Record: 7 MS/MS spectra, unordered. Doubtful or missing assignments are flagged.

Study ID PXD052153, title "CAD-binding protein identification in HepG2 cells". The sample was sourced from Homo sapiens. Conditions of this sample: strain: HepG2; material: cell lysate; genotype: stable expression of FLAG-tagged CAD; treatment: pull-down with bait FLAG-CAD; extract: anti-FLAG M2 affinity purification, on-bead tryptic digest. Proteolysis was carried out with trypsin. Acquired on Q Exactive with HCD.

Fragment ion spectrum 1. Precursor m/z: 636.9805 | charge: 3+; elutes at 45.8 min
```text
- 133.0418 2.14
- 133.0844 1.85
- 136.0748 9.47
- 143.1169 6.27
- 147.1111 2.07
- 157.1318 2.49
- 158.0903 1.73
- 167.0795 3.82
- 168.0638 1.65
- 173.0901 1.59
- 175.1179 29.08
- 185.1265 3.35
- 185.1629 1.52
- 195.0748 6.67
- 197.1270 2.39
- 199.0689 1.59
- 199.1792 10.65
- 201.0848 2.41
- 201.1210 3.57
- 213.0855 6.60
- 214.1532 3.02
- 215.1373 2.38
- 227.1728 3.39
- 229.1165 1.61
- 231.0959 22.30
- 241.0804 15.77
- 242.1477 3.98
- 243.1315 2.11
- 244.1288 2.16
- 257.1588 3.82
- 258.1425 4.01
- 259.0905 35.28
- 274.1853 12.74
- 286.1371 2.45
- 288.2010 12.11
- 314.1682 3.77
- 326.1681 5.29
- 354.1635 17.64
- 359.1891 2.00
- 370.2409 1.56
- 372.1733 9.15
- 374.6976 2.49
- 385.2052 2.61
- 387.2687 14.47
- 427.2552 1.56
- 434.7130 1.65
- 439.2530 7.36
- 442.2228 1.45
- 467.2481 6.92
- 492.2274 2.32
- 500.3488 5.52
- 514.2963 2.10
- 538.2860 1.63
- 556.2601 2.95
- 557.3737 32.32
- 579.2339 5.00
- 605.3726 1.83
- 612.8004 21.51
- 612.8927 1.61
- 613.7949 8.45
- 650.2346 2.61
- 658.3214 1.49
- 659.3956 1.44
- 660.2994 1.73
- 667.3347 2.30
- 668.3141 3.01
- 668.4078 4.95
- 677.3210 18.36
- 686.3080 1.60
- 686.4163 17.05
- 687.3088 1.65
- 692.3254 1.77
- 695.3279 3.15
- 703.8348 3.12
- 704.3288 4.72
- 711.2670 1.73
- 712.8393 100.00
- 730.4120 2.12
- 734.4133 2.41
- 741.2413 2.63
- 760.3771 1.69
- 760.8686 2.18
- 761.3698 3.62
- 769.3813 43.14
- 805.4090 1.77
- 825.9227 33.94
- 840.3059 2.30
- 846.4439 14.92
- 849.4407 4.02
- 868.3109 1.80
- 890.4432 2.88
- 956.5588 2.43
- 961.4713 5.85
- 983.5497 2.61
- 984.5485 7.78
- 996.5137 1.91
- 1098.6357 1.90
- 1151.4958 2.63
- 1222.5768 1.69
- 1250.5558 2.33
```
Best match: EELIAELQDC(cam)EGLIVR plus a sodium ion in place of a proton (+21.982 Da), site not determined (confidence 90%)
Species: Homo sapiens; Observed mass: 1907.920 Da
Ion assignments:
ion	m/z
imm(C(cam))	133.0418
int(IA-28)	157.1318
y1-17	158.0903
int(AE-28)	173.0901
y1	175.1179
int(IA)	185.1265
int(LI-28)	199.1792
int(AE)	201.0848
int(LQ-28)	214.1532
int(EL-28)	215.1373
int(LI)	227.1728
a2	231.0959
b2-18	241.0804
int(LQ)	242.1477
int(EL)	243.1315
y2-17	257.1588
b2	259.0905
y2	274.1853
int(IAE)	314.1682
b3-18	354.1635
y3-17	370.2409
b3	372.1733
y3	387.2687
int(ELIA)	427.2552
b4-18	467.2481
y8^2	492.2274
y4	500.3488
b5-18	538.2860
y9^2	556.2601
y5	557.3737
y10^2	612.8004
y11-18^2	668.3141
y6-18	668.4078
y11^2	677.3210
y6	686.4163
y12-18^2	703.8348
y12-17^2	704.3288
y12^2	712.8393
y13-18^2	760.3771
y13-17^2	760.8686
y13-17^2 isotope	761.3698
y13^2	769.3813
y14^2	825.9227
y7	846.4439
y15^2	890.4432

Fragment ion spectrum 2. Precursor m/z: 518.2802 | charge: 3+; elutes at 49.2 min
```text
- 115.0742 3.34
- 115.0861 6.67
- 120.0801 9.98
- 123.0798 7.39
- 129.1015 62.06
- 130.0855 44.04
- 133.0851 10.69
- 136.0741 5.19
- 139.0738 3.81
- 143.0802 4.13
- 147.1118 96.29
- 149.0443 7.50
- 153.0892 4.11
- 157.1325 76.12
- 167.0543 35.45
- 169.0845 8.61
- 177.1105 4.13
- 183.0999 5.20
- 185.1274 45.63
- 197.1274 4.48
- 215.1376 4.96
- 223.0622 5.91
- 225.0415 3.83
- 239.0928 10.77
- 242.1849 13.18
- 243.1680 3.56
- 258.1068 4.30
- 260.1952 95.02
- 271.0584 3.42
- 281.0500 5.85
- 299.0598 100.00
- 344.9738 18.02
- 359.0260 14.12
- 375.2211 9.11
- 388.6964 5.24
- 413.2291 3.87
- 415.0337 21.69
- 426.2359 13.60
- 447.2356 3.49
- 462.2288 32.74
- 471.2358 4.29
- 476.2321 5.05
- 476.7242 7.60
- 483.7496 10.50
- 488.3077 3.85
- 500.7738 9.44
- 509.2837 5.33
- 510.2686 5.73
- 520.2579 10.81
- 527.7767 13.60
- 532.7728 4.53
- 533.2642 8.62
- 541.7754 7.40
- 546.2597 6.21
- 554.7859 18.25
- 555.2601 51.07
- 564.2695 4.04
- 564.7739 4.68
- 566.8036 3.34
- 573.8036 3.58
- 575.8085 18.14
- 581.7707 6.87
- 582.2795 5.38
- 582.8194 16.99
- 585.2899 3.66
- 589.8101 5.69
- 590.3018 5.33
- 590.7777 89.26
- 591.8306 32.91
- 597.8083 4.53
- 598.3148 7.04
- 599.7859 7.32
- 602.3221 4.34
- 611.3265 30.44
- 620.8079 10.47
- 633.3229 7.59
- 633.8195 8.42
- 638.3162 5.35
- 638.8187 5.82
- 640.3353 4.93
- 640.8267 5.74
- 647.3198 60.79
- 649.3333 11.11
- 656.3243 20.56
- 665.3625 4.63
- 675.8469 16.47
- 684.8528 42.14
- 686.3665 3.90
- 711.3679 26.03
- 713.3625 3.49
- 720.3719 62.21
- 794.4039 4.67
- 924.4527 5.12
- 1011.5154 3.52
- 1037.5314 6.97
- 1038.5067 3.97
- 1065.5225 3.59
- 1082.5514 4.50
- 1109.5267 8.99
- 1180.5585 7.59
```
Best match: LAADFSVPLIIDIK plus a calcium ion in place of two protons (+37.947 Da), site not determined (confidence 90%)
Species: Homo sapiens; Observed mass: 1551.819 Da
Ion assignments:
ion	m/z
imm(F)	120.0801
y1-18	129.1015
y1-17	130.0855
y1	147.1118
a2	157.1325
b2	185.1274
y2-18	242.1849
y2-17	243.1680
y2	260.1952
y3	375.2211
y4	488.3077
y11-18^2	640.3353
y11-17^2	640.8267
y11^2	649.3333
y12-18^2	675.8469
y12^2	684.8528
y13-18^2	711.3679
y13^2	720.3719
a10	1037.5314
b10	1065.5225

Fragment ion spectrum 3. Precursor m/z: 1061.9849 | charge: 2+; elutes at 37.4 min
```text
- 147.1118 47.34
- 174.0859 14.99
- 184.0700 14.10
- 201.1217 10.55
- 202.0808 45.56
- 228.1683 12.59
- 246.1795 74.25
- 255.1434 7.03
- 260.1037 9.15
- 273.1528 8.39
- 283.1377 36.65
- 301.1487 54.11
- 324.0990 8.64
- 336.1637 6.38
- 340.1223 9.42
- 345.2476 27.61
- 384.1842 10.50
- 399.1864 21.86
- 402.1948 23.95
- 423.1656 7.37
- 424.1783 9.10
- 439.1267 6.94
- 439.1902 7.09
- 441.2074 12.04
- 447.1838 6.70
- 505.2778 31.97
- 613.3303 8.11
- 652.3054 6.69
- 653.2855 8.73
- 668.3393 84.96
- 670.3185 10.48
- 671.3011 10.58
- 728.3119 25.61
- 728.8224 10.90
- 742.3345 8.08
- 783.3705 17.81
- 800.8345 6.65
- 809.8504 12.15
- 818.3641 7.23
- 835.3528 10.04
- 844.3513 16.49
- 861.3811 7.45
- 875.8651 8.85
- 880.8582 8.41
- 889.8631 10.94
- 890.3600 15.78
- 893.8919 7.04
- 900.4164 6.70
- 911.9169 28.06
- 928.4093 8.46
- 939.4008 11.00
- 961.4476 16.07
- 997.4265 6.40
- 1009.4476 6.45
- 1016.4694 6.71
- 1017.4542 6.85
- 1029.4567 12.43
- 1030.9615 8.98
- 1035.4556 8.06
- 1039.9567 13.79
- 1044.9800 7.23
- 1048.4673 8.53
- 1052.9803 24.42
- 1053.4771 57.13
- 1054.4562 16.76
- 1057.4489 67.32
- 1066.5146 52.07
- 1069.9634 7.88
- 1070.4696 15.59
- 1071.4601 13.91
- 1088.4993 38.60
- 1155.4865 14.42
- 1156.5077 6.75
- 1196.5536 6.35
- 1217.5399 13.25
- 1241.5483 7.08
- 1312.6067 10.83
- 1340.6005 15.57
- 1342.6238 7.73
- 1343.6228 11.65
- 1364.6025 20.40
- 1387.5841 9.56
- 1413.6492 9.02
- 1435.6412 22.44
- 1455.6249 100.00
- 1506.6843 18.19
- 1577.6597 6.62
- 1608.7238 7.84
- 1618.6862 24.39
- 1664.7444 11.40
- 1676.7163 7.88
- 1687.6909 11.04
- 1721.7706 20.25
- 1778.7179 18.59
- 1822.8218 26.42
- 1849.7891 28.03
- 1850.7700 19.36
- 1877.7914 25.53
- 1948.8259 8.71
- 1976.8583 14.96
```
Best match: NSVTGGTAAFEPSVDYC(cam)VVK and a sodium ion in place of a proton (+21.982 Da), position not fixed by the fragments (confidence 90%)
Species: Homo sapiens; Observed mass: 2121.955 Da
Ion assignments:
ion	m/z
y1	147.1118
a2	174.0859
b2-18	184.0700
int(VT)	201.1217
b2	202.0808
y2-18	228.1683
y2	246.1795
int(C(cam)V)	260.1037
a3	273.1528
b3-18	283.1377
b3	301.1487
int(YC(cam))	324.0990
y3	345.2476
b4-18	384.1842
int(PSVD)	399.1864
b4	402.1948
int(YC(cam)V)	423.1656
int(DYC(cam))	439.1267
b5-18	441.2074
y4	505.2778
y5	668.3393
b8-18	670.3185
b8-17	671.3011
b9-17	742.3345
y6	783.3705
y16^2	861.3811
y17^2	911.9169
y18^2	961.4476
a11	1029.4567
precursor-18^2	1052.9803
precursor-17^2	1053.4771
b11	1057.4489
y9	1066.5146
y10	1217.5399
a14	1312.6067
b14	1340.6005
y11	1364.6025
y12	1435.6412
b15	1455.6249
y13	1506.6843
b16	1618.6862
y15	1664.7444
y16	1721.7706
b17	1778.7179
y17	1822.8218
a18	1849.7891
b18	1877.7914
b19	1976.8583

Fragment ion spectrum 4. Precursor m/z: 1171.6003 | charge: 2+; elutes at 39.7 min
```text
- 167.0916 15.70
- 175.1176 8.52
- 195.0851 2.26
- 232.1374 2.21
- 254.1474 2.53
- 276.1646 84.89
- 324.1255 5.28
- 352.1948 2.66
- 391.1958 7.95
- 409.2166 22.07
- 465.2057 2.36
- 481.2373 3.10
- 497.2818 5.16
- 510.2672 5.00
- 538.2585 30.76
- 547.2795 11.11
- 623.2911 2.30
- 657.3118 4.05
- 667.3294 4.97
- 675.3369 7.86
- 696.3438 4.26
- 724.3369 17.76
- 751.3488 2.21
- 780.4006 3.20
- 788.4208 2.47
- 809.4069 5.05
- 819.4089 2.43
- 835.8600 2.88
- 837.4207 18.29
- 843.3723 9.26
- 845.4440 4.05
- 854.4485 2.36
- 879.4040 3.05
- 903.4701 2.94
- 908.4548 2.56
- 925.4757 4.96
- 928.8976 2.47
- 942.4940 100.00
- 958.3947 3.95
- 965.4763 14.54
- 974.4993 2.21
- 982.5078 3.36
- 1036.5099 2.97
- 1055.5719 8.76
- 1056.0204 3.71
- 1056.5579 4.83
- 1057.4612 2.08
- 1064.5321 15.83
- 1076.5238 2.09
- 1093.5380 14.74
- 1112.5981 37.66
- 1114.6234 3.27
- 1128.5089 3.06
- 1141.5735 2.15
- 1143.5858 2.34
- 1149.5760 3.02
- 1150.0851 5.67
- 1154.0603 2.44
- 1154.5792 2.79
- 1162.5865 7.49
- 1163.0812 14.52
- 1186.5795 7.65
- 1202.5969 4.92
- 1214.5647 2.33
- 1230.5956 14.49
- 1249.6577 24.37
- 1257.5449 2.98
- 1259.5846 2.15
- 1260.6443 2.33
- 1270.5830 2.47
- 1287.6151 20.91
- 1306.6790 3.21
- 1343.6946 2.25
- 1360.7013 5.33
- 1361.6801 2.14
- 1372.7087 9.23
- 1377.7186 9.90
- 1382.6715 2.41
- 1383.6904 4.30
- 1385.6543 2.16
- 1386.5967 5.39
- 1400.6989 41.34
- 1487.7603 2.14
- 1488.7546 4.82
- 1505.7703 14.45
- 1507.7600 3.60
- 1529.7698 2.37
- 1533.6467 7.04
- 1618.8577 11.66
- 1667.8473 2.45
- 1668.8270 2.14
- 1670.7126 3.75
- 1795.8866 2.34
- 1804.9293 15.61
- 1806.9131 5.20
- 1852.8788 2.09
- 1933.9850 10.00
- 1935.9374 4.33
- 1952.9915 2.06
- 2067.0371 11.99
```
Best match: (cam)-TLHEWLQQHGIPGLQGVDTR (confidence 40%) or TLH(cam)EWLQQHGIPGLQGVDTR (confidence 30%)
Observed mass: 2341.186 Da
Ion assignments under the best match:
ion	m/z
int(HG-28)	167.0916
y1	175.1176
int(HG)	195.0851
b2-18	254.1474
y2	276.1646
b3	409.2166
a4	510.2672
b4	538.2585
y5	547.2795
y6	675.3369
a5	696.3438
b5	724.3369
y7	788.4208
b6-18	819.4089
b6	837.4207
y8	845.4440
y9-17	925.4757
y9	942.4940
b7	965.4763
y10	1055.5719
b8	1093.5380
y11	1112.5981
precursor-18^2	1162.5865
precursor-17^2	1163.0812
a9	1202.5969
b9	1230.5956
y12	1249.6577
b10-17	1270.5830
b10	1287.6151
a11	1372.7087
y13	1377.7186
b11	1400.6989
y14-18	1487.7603
y14-17	1488.7546
y14	1505.7703
y15	1618.8577
b14	1667.8473
y16	1804.9293
y17	1933.9850
b18	2067.0371

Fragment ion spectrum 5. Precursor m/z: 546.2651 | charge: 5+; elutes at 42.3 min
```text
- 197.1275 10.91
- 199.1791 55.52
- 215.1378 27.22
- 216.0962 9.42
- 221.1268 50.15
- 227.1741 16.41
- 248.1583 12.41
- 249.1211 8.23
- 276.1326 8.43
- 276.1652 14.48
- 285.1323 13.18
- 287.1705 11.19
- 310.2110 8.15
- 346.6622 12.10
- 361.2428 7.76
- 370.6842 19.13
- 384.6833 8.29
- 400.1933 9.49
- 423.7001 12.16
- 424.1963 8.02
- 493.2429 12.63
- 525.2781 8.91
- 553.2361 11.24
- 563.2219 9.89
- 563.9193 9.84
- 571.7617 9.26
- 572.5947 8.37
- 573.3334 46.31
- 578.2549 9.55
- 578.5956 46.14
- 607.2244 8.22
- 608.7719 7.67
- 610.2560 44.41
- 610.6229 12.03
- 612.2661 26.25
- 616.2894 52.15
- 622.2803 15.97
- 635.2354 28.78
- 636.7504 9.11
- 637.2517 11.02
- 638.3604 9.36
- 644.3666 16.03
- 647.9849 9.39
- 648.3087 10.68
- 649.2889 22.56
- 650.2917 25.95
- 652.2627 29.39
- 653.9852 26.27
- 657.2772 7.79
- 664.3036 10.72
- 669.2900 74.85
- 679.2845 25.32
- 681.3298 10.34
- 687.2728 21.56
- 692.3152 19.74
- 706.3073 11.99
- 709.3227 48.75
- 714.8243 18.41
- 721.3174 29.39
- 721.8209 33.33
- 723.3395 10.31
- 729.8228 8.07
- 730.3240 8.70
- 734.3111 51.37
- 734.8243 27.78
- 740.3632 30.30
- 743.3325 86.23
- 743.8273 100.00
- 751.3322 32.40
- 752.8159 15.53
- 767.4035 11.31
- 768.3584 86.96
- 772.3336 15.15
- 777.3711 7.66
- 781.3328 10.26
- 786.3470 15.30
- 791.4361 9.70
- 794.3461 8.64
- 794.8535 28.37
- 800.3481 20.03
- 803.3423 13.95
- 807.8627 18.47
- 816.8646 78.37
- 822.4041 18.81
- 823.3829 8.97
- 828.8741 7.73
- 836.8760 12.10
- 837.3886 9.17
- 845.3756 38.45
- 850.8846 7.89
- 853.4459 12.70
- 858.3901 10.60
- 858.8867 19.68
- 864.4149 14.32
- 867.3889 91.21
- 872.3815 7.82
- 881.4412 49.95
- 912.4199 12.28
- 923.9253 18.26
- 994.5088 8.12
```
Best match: NERPDGVLLTFGGQTALNC(cam)GVELTK, carrying a calcium ion in place of two protons (+37.947 Da) at an undetermined site (confidence 90%)
Species: Homo sapiens; Observed mass: 2726.289 Da
Ion assignments:
ion	m/z
a2	216.0962
y2	248.1583
b4^2	249.1211
y3	361.2428
b7^2	384.6833
b3	400.1933
y10^2	571.7617
b5	612.2661
y11^2	622.2803
b6-17	652.2627
b6	669.2900
y13-17^2	706.3073
y13^2	714.8243
y14-17^2	734.8243
a7	740.3632
y14^2	743.3325
y14^2 isotope	743.8273
b7-17	751.3322
b7	768.3584
y15-18^2	807.8627
y15^2	816.8646
a8	853.4459
y16-18^2	858.3901
y16-17^2	858.8867
b8-17	864.4149
y16^2	867.3889
b8	881.4412
y17^2	923.9253

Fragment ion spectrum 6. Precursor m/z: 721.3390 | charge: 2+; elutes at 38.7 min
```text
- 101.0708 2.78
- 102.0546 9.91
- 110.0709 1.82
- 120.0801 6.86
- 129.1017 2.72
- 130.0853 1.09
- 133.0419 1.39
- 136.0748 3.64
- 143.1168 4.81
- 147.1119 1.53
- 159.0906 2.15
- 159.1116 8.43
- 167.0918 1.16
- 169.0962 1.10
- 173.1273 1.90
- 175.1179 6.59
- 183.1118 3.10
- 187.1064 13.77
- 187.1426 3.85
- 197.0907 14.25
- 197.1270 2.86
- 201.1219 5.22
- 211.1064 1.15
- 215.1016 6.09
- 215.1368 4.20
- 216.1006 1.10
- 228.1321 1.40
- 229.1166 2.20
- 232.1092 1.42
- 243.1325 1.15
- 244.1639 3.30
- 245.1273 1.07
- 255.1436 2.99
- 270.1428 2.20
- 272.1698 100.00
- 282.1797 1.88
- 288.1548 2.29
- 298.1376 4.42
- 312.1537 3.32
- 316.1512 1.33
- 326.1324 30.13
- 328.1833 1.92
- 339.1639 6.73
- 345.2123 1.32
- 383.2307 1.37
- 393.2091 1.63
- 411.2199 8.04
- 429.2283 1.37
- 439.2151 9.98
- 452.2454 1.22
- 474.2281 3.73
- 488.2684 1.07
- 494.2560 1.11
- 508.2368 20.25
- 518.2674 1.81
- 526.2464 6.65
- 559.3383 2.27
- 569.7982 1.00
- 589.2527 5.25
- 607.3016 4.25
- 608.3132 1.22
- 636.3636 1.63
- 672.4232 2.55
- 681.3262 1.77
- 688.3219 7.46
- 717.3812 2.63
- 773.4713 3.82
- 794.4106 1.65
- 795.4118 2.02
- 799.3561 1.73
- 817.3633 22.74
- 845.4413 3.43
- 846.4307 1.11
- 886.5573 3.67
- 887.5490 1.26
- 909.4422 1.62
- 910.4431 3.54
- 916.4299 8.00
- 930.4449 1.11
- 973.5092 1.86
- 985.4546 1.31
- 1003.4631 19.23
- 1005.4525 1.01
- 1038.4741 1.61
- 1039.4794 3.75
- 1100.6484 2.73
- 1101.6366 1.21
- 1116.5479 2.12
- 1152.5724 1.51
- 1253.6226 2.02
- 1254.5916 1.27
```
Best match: VN(-nh3)EISVEVDSDPR (confidence 75%)
Observed mass: 1440.663 Da
Ion assignments:
ion	m/z
imm(E)	102.0546
int(SV-28)	159.1116
a2	169.0962
int(IS-28)	173.1273
y1	175.1179
int(IS-18)	183.1118
int(SV)	187.1064
b2	197.0907
int(IS)	201.1219
int(VE-18)	211.1064
int(VD)	215.1016
int(EI-28)	215.1368
int(VE)	229.1166
int(EI)	243.1325
y2-17	255.1436
y2	272.1698
a3	298.1376
b3	326.1324
int(VEV)	328.1833
a4	411.2199
int(EISV)	429.2283
b4	439.2151
y4	474.2281
b5-18	508.2368
b5	526.2464
y5	589.2527
b6-18	607.3016
y6	688.3219
y7-18	799.3561
y7	817.3633
y8	916.4299
y9-18	985.4546
y9	1003.4631
y10	1116.5479

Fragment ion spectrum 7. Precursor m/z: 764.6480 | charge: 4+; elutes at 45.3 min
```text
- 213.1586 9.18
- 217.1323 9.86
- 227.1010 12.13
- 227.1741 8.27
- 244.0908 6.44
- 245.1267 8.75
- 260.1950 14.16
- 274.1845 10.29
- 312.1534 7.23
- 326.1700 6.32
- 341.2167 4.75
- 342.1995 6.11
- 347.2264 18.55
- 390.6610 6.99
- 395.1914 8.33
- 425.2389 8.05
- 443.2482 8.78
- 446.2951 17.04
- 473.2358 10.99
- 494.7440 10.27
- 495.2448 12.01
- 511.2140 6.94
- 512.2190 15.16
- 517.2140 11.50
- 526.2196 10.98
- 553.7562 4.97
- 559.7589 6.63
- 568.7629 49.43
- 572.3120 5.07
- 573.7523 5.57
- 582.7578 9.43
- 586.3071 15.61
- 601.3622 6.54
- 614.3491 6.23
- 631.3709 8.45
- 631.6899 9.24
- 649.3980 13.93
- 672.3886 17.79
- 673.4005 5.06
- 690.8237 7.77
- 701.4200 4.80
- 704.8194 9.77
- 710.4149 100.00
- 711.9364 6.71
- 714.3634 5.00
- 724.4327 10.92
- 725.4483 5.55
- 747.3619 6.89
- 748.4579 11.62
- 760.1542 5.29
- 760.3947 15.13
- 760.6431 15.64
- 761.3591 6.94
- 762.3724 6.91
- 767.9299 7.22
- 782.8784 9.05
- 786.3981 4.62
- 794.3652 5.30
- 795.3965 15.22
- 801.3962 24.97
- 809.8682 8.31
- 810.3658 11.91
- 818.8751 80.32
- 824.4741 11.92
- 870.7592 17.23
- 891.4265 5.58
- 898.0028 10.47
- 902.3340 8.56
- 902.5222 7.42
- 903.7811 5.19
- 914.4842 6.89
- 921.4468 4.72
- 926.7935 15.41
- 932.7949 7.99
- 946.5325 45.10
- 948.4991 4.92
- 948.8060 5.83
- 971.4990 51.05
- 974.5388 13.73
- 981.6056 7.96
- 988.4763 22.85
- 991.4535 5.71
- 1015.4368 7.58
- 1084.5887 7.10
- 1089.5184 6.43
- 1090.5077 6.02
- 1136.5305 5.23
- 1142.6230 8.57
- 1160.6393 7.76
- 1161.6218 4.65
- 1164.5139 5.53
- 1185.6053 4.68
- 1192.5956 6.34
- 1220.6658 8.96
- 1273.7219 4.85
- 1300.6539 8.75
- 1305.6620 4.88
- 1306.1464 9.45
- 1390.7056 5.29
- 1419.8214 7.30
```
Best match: LVQNGTEPSSLPFLDPNARPLVPEVSIK with a calcium ion in place of two protons (+37.947 Da) (unlocalised) (confidence 40%)
Observed mass: 3054.563 Da
Ion assignments:
ion	m/z
b2	213.1586
y2	260.1950
int(LDP)	326.1700
b3	341.2167
y3	347.2264
int(VPEV)	425.2389
y4	446.2951
int(PFLD)	473.2358
y6	672.3886
y13^2	710.4149
precursor-17^4	760.3947
precursor-17^4 isotope	760.6431
y14^2	767.9299
y15^2	824.4741
y16^2	898.0028
y17^2	946.5325
b11	1164.5139
b22^2	1192.5956
y13	1419.8214